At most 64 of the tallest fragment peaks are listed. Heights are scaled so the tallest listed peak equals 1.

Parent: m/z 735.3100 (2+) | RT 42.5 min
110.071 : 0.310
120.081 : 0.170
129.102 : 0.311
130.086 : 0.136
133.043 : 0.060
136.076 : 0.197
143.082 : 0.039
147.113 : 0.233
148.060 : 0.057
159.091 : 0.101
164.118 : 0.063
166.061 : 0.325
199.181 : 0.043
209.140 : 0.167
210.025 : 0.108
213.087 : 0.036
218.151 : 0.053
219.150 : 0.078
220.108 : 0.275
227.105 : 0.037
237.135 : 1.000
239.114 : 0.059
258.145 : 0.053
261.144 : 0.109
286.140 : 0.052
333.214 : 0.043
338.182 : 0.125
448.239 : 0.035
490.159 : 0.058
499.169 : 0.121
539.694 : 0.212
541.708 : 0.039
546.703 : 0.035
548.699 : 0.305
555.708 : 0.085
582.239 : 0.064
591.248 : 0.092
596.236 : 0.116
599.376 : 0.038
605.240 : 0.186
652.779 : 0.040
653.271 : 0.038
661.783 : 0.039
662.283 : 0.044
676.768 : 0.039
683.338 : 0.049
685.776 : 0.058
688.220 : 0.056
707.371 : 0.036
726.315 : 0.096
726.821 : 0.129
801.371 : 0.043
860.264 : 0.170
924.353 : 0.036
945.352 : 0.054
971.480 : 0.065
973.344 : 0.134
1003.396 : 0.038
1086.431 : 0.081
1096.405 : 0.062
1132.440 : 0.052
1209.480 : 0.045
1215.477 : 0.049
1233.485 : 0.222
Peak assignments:
148.060: y1 +E
261.144: y2 +L
683.338: y6
1003.396: y8 +C[Carbamidomethyl]C[Carbamidomethyl]
1132.440: y9 +E
1233.485: y10 +T
685.776: y11 2+ +H
237.135: b2 +VH
338.182: b3 +T
924.353: b7
548.699: b9 2+ +GD
1209.480: b10 +L
605.240: b10 2+
661.783: b11 2+ +L
1215.477: y10-H2O
676.768: y11-H2O 2+
539.694: b9-H2O 2+
596.236: b10-H2O 2+
652.779: b11-H2O 2+
209.140: a2
239.114: internal HT
286.140: internal GDL
110.071: H immonium
133.043: C(cam) immonium
662.283: b11 2+ 13C
Possible sequences:
- VHTEC[Carbamidomethyl]C[Carbamidomethyl]HGDLLE: confident, 99%
Mods: carbamidomethylation on C5 and carbamidomethylation on C6
Chemical formula: C59H92N18O22S2
Cleavages seen: 9 of 11
From protein: Albumin (ALB, P02768)
Protein's organism: Homo sapiens
Observed mass: 1468.605 Da
Specificity: one end was not made by the enzyme
Order not shown by the fragments: G8-D9

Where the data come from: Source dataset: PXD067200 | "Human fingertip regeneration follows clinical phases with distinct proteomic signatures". This one is from Homo sapiens. Conditions of this sample: material: wound fluid; clinical group: fingertip amputation wound; treatment: silicone finger cap. Digestion enzyme: trypsin. The measurements were made on Q Exactive HF.